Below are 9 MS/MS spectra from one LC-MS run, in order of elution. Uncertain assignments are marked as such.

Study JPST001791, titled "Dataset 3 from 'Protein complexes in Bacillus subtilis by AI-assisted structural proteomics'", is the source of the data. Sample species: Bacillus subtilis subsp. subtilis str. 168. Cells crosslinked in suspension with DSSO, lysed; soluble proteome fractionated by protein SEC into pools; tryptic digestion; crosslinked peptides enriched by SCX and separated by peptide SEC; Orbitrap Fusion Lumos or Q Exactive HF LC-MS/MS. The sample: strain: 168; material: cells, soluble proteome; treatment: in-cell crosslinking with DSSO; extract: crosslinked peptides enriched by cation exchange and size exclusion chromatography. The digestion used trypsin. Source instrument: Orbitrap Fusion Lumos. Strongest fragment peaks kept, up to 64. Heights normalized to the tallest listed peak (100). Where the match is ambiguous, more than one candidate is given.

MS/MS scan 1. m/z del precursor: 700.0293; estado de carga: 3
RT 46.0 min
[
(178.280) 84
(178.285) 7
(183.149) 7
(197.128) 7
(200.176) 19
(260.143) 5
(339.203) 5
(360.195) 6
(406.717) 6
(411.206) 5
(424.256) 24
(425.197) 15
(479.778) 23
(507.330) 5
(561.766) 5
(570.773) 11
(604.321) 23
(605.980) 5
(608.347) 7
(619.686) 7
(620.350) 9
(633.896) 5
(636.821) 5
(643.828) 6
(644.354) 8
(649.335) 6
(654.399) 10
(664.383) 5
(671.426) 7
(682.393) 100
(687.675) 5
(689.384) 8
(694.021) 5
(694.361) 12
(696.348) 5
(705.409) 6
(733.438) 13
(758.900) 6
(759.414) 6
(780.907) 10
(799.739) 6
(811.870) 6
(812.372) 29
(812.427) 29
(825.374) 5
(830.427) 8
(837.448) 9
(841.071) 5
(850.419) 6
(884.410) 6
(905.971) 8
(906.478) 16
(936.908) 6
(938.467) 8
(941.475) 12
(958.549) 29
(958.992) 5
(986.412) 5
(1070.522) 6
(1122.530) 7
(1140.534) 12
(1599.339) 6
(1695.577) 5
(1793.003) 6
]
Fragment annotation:
620.350: y5+
733.438: y6+ +I
958.549: y8+ +PQ
479.778: y8++
608.347: y10++ +KE
780.907: y13++ +SEE
837.448: y14++ +L
905.971: y15++ +H
604.321: y15+++
425.197: b3+ +C[+71.0371]IH
1140.534: b9+
570.773: b9++
1122.530: b9-H2O+
561.766: b9-H2O++
260.143: a2+
694.021: precursor-H2O+++
694.361: precursor-NH3+++
339.203: internal-PQI
906.478: y15++ M+1
Top hit: C[+71.0371]IHLSEEKEPQIFNAIR [0.90]
Source protein: Phosphoenolpyruvate carboxykinase (ATP) (pckA, P54418)

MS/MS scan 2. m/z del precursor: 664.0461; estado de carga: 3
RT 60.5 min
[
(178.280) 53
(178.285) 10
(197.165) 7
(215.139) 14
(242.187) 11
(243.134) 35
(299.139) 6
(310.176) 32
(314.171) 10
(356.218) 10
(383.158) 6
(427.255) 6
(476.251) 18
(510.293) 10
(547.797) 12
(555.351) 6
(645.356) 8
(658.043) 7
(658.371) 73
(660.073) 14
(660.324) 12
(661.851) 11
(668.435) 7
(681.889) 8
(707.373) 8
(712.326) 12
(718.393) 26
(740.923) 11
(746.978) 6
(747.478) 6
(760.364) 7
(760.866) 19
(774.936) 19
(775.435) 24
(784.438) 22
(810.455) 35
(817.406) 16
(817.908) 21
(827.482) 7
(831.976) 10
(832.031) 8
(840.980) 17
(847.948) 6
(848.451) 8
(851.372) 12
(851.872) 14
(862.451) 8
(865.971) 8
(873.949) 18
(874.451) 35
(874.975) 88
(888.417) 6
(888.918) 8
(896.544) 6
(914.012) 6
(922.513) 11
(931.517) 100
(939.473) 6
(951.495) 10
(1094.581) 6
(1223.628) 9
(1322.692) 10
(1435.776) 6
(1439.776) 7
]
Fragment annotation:
310.176: y2+ +YK
510.293: y4+ +SI
1094.581: y9+
547.797: y9++
1223.628: y10+ +E
1322.692: y11+ +V
661.851: y11++
1435.776: y12+ +L
718.393: y12++
774.936: y13++ +L
810.455: y14++ +A
874.975: y15++ +E
931.517: y16++ +L
242.187: b2+ +KL
555.351: b5+ +EAL
668.435: b6+ +L
896.544: b8+ +VE
740.923: b13++
784.438: b14++ +S
840.980: b15++ +I
922.513: b16++ +Y
865.971: y15-H2O++
775.435: b14-H2O++
831.976: b15-H2O++
658.043: precursor-H2O+++
658.371: precursor-NH3+++
215.139: internal-LE-CO
243.134: internal-LE
314.171: internal-LEA
427.255: internal-LEAL
Top hit: KLEALLVEGERIESIYK [0.99]
Modified residues: none | Monoisotopic mass: 1989.1146 Da | Share of listed intensity explained: 61% | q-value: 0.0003 | Source protein: Uncharacterized protein YozO (yozO, O31847)

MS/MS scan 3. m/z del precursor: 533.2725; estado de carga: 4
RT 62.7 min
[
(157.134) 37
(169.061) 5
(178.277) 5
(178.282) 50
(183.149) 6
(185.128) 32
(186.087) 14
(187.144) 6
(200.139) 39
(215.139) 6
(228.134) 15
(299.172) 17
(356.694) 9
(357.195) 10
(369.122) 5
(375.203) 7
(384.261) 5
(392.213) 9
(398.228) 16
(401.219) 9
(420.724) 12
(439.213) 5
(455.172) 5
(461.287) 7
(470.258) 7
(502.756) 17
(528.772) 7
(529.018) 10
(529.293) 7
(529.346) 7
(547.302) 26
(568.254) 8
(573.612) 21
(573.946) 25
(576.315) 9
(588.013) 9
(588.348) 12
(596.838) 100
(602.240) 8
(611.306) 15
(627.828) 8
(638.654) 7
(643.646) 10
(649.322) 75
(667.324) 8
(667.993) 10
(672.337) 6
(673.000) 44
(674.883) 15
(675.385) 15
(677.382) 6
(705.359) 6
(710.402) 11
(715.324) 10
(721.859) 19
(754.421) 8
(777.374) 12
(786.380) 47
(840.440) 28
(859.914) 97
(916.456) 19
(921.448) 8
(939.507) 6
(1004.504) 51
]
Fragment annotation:
461.287: y3+ +WKK
576.315: y4+ +D
705.359: y5+ +E
1004.504: y8+ +PTT
502.756: y8++
627.828: y10++ +HI
721.859: y12++ +GM
786.380: y13++ +E
859.914: y14++ +F
573.612: y14+++
916.456: y15++ +L
611.306: y15+++
649.322: y16+++ +N
673.000: y17+++ +A
185.128: b2+ +IA
299.172: b3+ +N
777.374: y13-H2O++
157.134: a2+
528.772: precursor-H2O++++
529.018: precursor-NH3++++
186.087: internal-AN
200.139: internal-NL-CO
228.134: internal-NL
375.203: internal-NLF
439.213: internal-GMHI
455.172: internal-EGMH
573.946: y14+++ M+1
Top hit: IANLFEGMHIPTTEDWKK [0.99]
Modified residues: none | Monoisotopic mass: 2129.0616 Da | Share of listed intensity explained: 58% | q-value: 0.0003 | Source protein: Ribonucleoside-diphosphate reductase subunit alpha (nrdE, P50620)

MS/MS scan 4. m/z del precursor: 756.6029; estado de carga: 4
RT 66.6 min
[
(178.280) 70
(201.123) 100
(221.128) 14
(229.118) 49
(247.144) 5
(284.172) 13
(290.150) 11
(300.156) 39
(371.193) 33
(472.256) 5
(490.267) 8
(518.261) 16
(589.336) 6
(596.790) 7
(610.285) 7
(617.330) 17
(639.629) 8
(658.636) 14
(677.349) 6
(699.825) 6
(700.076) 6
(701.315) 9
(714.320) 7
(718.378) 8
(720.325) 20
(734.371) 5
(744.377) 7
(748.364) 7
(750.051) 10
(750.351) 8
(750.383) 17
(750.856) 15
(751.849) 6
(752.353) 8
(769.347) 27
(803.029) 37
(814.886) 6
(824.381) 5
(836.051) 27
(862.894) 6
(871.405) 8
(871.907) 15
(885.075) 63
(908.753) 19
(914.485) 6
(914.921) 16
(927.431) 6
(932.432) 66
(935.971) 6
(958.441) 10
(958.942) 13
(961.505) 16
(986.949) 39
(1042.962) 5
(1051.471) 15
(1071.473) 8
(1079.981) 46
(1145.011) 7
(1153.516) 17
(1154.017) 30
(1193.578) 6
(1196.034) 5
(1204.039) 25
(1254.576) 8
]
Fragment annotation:
284.172: y2+ +HK
914.485: y9+
750.351: y14++
871.405: y16++ +NQ
914.921: y17++ +S
610.285: y17+++
958.441: y18++ +S
986.949: y19++ +G
1051.471: y20++ +E
701.315: y20+++
1079.981: y21++ +G
720.325: y21+++
1153.516: y22++ +F
769.347: y22+++
1204.039: y23++ +T
803.029: y23+++
836.051: y24+++ +V
885.075: y25+++ +F
908.753: y26+++ +A
932.432: y27+++ +A
229.118: b2+ +DI
300.156: b3+ +A
371.193: b4+ +A
518.261: b5+ +F
617.330: b6+ +V
718.378: b7+ +T
862.894: y16-NH3++
1042.962: y20-NH3++
1071.473: y21-NH3++
1145.011: y22-NH3++
201.123: a2+
490.267: a5+
589.336: a6+
752.353: precursor-NH3++++
247.144: internal-FV
290.150: internal-AAF
871.907: y16++ M+1
958.942: y18++ M+1
1154.017: y22++ M+1
Top hit: DIAAFVTFGEGSSNQGDFHEGANFAAVHK [0.99]
Modified residues: none | Monoisotopic mass: 3022.3846 Da | Share of listed intensity explained: 76% | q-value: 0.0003 | Source protein: 2-oxoisovalerate dehydrogenase subunit alpha (bfmBAA, P37940)

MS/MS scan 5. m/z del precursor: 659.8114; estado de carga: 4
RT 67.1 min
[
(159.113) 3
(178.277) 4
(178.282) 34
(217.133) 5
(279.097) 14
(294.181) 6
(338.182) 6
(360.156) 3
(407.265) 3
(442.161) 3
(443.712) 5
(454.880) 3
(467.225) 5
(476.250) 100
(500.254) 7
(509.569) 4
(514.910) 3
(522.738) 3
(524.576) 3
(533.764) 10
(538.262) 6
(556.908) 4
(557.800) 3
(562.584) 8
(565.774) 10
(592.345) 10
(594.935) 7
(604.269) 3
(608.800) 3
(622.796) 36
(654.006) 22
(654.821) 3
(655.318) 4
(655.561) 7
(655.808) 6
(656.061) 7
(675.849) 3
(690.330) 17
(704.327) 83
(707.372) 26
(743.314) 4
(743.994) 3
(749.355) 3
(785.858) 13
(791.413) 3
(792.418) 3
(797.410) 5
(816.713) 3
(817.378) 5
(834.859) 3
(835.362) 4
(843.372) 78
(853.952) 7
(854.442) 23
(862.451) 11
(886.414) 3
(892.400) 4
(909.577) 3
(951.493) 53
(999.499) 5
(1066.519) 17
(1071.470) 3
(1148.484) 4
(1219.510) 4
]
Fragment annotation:
294.181: y2+ +FK
407.265: y3+ +L
592.345: y5+ +NA
707.372: y6+ +D
854.442: y7+ +F
951.493: y8+ +P
476.250: y8++
1066.519: y9+ +D
533.764: y9++
338.182: b3+ +SLH
467.225: b4+ +E
538.262: b5+ +A
749.355: b7+ +PN
886.414: b8+ +H
443.712: b8++
999.499: b9+ +I
500.254: b9++
565.774: b10++ +M
622.796: b11++ +N
704.327: b12++ +Y
785.858: b13++ +Y
843.372: b14++ +D
562.584: b14+++
594.935: b15+++ +P
743.994: b19+++
834.859: b14-NH3++
655.561: precursor-NH3++++
279.097: internal-YD
360.156: internal-DPF
442.161: internal-YYD
655.808: precursor-NH3++++ M+1
656.061: precursor-NH3++++ M+2
835.362: b14-NH3++ M+1
Top hit: SLHEAPNHIMNYYDPFDNALFK [0.99]
Modified residues: none | Monoisotopic mass: 2635.2166 Da | Share of listed intensity explained: 76% | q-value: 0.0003 | Source protein: Methionine aminopeptidase 2 (mapB, O34484)

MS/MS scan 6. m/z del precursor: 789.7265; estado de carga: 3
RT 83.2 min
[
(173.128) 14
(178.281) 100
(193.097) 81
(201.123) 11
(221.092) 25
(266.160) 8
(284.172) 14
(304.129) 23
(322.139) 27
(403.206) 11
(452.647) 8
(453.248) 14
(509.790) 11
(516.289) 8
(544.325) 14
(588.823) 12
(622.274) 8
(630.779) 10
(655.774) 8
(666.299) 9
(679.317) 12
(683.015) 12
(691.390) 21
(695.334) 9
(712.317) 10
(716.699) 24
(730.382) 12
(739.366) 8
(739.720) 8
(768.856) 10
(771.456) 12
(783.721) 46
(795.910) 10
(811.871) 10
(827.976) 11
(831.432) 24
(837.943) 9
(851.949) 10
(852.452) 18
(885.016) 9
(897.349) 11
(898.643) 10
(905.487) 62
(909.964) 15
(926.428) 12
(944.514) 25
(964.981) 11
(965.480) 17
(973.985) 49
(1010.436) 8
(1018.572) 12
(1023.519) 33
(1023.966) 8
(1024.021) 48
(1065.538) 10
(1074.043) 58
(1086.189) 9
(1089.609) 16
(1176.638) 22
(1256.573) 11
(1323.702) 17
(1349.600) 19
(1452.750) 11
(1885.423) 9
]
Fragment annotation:
284.172: y2+ +HK
544.325: y4+ +FL
691.390: y5+ +F
905.487: y7+ +DV
453.248: y7++
1018.572: y8+ +I
509.790: y8++
1089.609: y9+ +A
1176.638: y10+ +S
588.823: y10++
1323.702: y11+ +F
1452.750: y12+ +E
851.949: y14++ +LH
973.985: y16++ +ED
1023.519: y17++ +V
1074.043: y18++ +T
221.092: b2+ +GY
322.139: b3+ +T
1349.600: b12+
266.160: y2-H2O+
964.981: y16-H2O++
965.480: y16-NH3++
1065.538: y18-NH3++
304.129: b3-H2O+
630.779: b11-H2O++
666.299: b12-H2O++
193.097: a2+
783.721: precursor-H2O+++
173.128: internal-TV-CO
201.123: internal-TV
852.452: y14++ M+1
1024.021: y17++ M+1
Top hit: GYTVEDLHEFSAIDVFFLHK [0.99]
Modified residues: none | Monoisotopic mass: 2366.1583 Da | Share of listed intensity explained: 63% | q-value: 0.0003 | Source protein: Carbamoyl phosphate synthase pyrimidine-specific large chain (pyrAB, P25994)

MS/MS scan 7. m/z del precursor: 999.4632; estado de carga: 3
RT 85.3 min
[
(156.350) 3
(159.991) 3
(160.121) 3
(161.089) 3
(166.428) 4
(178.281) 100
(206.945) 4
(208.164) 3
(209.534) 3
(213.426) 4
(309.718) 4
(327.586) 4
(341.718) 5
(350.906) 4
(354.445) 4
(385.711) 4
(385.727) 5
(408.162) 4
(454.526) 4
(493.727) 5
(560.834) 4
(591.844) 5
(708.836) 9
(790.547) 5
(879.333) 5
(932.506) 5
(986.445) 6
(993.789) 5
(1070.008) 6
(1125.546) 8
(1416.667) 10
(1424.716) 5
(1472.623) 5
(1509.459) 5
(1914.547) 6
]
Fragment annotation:
986.445: y8+
493.727: y8++
1416.667: y12+
708.836: y12++
1125.546: y19++
993.789: precursor-NH3+++
Top hit: SDDDKWLDLYESLPSFVHESQAMQR [0.60]

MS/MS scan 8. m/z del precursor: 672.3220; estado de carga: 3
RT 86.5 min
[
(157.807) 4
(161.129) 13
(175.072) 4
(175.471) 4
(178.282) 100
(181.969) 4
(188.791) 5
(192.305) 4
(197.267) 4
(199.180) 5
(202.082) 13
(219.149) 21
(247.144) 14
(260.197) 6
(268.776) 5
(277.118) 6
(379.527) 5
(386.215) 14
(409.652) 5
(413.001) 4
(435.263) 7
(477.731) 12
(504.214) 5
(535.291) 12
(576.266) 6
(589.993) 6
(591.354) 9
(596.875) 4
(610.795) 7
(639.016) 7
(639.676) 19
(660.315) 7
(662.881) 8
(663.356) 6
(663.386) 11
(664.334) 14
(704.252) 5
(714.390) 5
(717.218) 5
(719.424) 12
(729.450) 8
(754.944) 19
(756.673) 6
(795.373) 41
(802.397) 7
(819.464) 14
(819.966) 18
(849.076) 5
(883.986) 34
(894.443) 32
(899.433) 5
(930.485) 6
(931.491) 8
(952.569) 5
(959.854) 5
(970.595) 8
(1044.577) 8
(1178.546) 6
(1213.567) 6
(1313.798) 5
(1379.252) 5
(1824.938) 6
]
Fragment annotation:
260.197: y2+ +IK
535.291: y5+ +GSM
664.334: y6+ +E
795.373: y7+ +M
894.443: y8+ +V
1213.567: y11+ +STM
202.082: b2+ +NS
802.397: b8+
Top hit: NSSTIDALSTMVMEGSMIK [0.90]
Modified residues: none | Monoisotopic mass: 2013.9421 Da | Share of listed intensity explained: 20% | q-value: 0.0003 | Source protein: Glyceraldehyde-3-phosphate dehydrogenase (gap, A0AAQ3EYH4)

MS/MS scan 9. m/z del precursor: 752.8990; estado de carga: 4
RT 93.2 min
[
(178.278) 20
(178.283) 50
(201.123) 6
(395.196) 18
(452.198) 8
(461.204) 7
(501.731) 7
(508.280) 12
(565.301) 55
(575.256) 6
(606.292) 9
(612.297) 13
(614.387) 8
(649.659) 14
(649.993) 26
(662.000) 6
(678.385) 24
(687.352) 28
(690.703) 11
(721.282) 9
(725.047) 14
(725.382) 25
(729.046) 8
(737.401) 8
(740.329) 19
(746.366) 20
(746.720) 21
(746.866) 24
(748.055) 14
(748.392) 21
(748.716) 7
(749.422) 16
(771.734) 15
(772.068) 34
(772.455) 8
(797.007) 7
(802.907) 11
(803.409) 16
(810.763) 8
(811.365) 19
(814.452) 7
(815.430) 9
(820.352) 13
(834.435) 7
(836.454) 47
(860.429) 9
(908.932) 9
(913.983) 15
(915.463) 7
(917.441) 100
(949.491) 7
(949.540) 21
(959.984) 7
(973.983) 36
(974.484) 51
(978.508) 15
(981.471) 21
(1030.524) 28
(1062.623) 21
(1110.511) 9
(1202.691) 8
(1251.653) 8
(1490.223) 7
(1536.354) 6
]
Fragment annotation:
395.196: y3+ +TM(ox)K
508.280: y4+ +L
565.301: y5+ +G
678.385: y6+ +L
749.422: y7+ +A
836.454: y8+ +S
949.540: y9+ +L
1062.623: y10+ +L
746.366: b13++
802.907: b14++ +I
917.441: b16++ +ND
973.983: b17++ +I
649.659: b17+++
1030.524: b18++ +L
687.352: b18+++
725.047: b19+++ +L
815.430: b22+++ +SAL
834.435: b23+++ +G
614.387: y6-CH4SO+
772.455: y8-CH4SO+
908.932: b16-NH3++
748.392: precursor-H2O++++
201.123: internal-LS
649.993: b17+++ M+1
725.382: b19+++ M+1
746.866: b13++ M+1
803.409: b14++ M+1
974.484: b17++ M+1
Top hit: HLLTDVHQPYGTEINDILLSALGLTM(ox)K [0.90]
Modified residues: oxidation on M26 | Monoisotopic mass: 3007.5689 Da | Share of listed intensity explained: 60% | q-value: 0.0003 | Source protein: Surfactin synthase subunit 2 (srfAB, Q04747)